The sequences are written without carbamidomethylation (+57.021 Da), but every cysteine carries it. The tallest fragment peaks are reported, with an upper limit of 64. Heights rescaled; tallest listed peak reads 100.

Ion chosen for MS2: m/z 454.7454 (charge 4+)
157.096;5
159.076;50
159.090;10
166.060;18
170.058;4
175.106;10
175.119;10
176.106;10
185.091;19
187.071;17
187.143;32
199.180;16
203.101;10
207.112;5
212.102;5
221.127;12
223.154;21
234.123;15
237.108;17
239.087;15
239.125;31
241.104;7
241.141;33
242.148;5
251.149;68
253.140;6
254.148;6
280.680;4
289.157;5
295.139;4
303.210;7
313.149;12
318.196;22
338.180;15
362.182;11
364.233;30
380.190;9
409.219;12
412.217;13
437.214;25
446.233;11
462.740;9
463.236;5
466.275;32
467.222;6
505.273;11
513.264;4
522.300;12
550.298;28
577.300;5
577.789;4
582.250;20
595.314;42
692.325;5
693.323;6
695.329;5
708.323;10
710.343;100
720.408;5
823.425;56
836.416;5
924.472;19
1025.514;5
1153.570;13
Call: GELHLIGATTLDEYRK 0.99
Modified residues: none | Chemical formula: C80H130N22O26 | Monoisotopic mass: 1814.9527 Da | Mass error: -0.1 ppm | Intensity explained: 63% | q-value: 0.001 | From protein: Chaperone protein ClpB (clpB, A0A0K2GCG7) | Position in protein: 305-320 | Precursor neutral mass: 1814.952 Da
Fragment assignments: a2 = 159.076; int(TT-CO) = 175.106; int(TT-H2O) = 185.091; b2 = 187.071; int(TT) = 203.101; int(LH-CO) = 223.154; int(IGA) = 242.148; int(LH) = 251.149; y4-H2O 2+ = 289.157; y2 = 303.210; int(ELH-H2O) = 362.182; int(LHL) = 364.233; int(ELH) = 380.190; a4 = 409.219; y6 2+ = 412.217; b4 = 437.214; y7 2+ = 462.740; y3 = 466.275; y8 2+ = 513.264; a5 = 522.300; b5 = 550.298; y10 2+ = 577.300; y4 = 595.314; y5-H2O = 692.325; y5-NH3 = 693.323; y5 = 710.343; b7 = 720.408; y6 = 823.425; y7 = 924.472; y8 = 1025.514; y10 = 1153.570

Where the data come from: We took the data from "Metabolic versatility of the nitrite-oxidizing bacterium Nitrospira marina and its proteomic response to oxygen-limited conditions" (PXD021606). Origin (species): Nitrospira marina Nb-295. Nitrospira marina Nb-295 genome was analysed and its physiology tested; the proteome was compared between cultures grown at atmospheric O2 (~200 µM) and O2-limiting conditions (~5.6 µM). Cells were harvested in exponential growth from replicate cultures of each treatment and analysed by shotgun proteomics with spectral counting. The sample: strain: Nb-295; material: cells. The protease used was trypsin. The mass spectrometer was Q Exactive.